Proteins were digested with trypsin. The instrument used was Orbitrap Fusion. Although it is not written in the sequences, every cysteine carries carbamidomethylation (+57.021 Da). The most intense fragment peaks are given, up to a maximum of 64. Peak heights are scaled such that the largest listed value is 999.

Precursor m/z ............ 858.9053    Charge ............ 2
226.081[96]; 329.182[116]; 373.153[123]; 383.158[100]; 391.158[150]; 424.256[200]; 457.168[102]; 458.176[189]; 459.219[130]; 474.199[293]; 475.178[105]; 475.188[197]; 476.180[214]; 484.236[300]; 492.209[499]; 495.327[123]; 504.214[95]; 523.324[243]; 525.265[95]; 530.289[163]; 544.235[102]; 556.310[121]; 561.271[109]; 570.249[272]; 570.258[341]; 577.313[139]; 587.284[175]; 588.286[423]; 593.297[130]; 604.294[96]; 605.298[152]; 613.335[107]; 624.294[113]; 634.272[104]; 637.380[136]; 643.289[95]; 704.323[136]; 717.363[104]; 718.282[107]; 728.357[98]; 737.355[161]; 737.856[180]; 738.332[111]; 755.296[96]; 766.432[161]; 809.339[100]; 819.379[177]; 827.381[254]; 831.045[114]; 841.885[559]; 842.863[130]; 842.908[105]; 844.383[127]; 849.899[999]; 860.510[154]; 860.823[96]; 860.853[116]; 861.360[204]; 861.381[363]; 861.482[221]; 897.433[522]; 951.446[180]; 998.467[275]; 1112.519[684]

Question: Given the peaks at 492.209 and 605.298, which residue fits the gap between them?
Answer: They sit 113.089 apart, and that matches leucine or isoleucine (L/I) (residue mass 113.084).

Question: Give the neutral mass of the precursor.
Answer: The neutral mass is 1715.796 Da, from (m/z − 1.00728) × 2.

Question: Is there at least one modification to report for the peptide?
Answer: No, none.

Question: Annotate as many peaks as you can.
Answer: b2-H2O+ at 226.081, internal TIN at 329.182, b3-H2O+ at 373.153, b3+ at 391.158, b4-H2O+ at 474.199, b4-NH3+ at 475.178, y4+ at 484.236, b4+ at 492.209, b5-H2O+ at 587.284, y11-H2O++ at 604.294, b5+ at 605.298, y13-H2O++ at 728.357, y13++ at 737.355, y13++ iso1 at 737.856, precursor-H2O++ at 849.899, y8+ at 897.433, y9+ at 998.467, y10+ at 1112.519

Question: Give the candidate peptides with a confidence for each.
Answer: QDFTINTGDIQSYSK (0.99)

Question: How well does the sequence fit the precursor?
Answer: Against the calculated m/z of 858.9074, the error is -2.4 ppm.

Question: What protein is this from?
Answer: Alpha-2-macroglobulin domain-containing protein (SAMN02927916_0405, A0ABY0L621, Flavobacterium anhuiense), residues 138 to 152; it is shared, with other genes numbering 1.

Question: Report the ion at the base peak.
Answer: That peak, m/z 849.899, is precursor-H2O++: the whole peptide after loss of water.